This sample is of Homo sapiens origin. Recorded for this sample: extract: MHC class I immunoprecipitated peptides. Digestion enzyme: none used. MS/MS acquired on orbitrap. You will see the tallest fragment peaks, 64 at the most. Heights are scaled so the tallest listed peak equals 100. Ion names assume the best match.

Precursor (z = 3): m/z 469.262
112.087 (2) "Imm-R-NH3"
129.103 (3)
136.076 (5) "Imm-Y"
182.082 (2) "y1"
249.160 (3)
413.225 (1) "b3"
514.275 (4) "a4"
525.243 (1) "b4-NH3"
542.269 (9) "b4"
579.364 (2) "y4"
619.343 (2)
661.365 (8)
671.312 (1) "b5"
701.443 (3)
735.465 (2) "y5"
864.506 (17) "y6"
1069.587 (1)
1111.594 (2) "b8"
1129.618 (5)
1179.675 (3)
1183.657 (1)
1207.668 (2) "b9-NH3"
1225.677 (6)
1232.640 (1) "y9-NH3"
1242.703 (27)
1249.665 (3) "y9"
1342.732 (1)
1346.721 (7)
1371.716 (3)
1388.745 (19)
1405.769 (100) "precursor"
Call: RQQEERKRLY
Probability correct: 0.99
Modifications: none
Formula: C59H100N22O18
Theoretical neutral mass: 1404.7586 Da
Backbone bonds with an ion: 7 of 9
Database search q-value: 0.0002
From protein: E3 ubiquitin-protein ligase RNF25 (RNF25, Q96BH1)
Position in protein: 233-242
Species: Homo sapiens
Observed mass: 1404.764 Da
Order not fixed by the main ion series: K7-R8